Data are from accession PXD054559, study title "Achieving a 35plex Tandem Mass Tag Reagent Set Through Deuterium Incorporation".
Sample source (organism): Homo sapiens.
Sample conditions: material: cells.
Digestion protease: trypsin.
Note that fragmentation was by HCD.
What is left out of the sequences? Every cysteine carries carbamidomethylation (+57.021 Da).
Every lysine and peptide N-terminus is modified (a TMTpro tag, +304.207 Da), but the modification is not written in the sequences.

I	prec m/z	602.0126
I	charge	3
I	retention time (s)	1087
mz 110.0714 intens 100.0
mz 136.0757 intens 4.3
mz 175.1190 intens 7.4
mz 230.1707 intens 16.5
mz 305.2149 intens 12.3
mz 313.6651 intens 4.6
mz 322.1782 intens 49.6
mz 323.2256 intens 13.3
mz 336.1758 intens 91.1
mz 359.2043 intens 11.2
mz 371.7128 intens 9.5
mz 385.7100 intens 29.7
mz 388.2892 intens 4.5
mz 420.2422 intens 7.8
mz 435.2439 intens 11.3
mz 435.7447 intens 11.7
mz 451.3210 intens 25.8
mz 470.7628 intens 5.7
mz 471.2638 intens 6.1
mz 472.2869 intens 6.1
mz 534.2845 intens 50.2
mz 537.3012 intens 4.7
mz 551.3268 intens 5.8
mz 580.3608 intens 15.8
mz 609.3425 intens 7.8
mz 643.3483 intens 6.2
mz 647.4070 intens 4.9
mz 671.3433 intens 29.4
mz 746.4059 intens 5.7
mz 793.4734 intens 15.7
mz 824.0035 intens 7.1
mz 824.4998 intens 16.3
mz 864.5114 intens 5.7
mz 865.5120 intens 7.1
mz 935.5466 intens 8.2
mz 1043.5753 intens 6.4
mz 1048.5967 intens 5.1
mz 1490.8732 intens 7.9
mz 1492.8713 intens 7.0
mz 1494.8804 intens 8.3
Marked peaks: {"451.3210": "y1 +K", "580.3608": "y2 +E", "793.4734": "y5 +GGV", "864.5114": "y6 +A", "935.5466": "y7 +A", "420.2422": "b1 +D", "534.2845": "b2 +N", "671.3433": "b3 +H", "336.1758": "b3^2", "385.7100": "b4^2 +V", "435.2439": "b5^2 +V", "470.7628": "b6^2 +A", "643.3483": "a3", "110.0714": "H immonium", "305.2149": "whole tag", "435.7447": "b5^2 13C", "471.2638": "b6^2 13C"}
Top hit: DNHVVAAGGVEK
Estimated confidence: 99%
PTMs: only the fixed ones
Formula: C66[13C]14H132N18[15N]4O24
Calculated mass: 1803.0136 Da
Bond coverage: 9 of 11
Protein: Nicotinate-nucleotide pyrophosphorylase [carboxylating] (QPRT, Q15274)
Protein positions: 172-183
Species: Homo sapiens